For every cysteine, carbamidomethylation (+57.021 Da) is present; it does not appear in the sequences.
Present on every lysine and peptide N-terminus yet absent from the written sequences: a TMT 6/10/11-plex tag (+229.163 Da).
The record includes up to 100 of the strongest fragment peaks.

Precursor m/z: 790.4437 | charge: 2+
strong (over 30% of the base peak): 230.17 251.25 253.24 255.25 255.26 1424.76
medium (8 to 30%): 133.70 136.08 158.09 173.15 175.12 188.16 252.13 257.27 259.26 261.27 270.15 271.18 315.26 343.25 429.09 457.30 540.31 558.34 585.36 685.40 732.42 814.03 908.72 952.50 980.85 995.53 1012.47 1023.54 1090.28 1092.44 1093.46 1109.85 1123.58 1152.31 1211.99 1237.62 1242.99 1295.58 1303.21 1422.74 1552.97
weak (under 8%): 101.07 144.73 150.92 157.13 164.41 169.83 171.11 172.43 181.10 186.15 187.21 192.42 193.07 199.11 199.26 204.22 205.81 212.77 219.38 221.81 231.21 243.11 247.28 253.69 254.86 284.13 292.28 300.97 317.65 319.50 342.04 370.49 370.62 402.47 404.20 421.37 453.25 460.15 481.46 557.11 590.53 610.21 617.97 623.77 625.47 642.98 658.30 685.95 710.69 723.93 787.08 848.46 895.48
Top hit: INQFYGAPTAIR, probability 99%
Mods: only the fixed ones
Monoisotopic mass: 1578.8721 Da
Intensity explained: 33%
Cleavages seen: 8 of 11
Precursor neutral mass: 1578.873 Da
Stretches of unproven order: P8-I11
Peaks accounted for:
imm Q: 101.07
imm Y: 136.08
y(1)-NH3+: 158.09
y(1)+: 175.12
whole tag: 230.17
int(APT-H2O): 252.13
int(APT): 270.15
y(2)-NH3+: 271.18
a(1)+: 315.26
b(1)+: 343.25
b(2)+: 457.30
y(5)-NH3+: 540.31
b(3)+: 585.36
y(7)+: 685.40
b(4)+: 732.42
y(8)+: 848.46
b(5)+: 895.48
b(6)+: 952.50
y(9)+: 995.53
b(7)+: 1023.54
y(10)+: 1123.58
y(11)+: 1237.62

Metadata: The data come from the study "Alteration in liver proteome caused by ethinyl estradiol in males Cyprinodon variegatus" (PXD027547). The origin of the sample is Cyprinodon variegatus. Sample details: run type: fraction series; material: liver; sex: male; TMT mix: 5 ethinyl estradiol 100 ng/L pools and 5 solvent control (DMSO) pools; time: 7 days exposure. For digestion, trypsin was used. The peptides were measured on LTQ Orbitrap Elite.